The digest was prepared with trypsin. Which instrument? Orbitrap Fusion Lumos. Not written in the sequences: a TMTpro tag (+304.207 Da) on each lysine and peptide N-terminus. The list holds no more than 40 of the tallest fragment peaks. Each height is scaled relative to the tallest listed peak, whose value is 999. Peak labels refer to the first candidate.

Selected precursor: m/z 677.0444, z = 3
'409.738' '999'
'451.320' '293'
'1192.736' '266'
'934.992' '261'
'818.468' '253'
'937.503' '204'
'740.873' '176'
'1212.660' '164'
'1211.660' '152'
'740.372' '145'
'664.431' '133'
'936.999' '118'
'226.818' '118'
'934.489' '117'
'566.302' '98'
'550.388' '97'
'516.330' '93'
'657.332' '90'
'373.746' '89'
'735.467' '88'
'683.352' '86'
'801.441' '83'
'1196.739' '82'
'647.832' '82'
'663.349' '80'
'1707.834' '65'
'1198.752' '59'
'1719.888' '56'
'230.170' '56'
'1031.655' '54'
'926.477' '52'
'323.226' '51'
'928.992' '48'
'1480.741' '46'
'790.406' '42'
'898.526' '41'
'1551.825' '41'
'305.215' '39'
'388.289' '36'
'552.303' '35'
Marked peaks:
409.738 b4^2
451.320 y1
818.468 b4
740.873 b10^2 iso1
1212.660 y8 iso1
1211.660 y8
740.372 b10^2
664.431 y3
566.302 b7^2
550.388 y2
735.467 y4
683.352 b9^2
801.441 b4-17
647.832 b8^2
898.526 y5
305.215 cleaved tag
Call: ERLDPSEYANVK
Match probability: 0.99
Modifications: only the fixed ones
Precursor error: -1.1 ppm
Share of listed intensity explained: 58%
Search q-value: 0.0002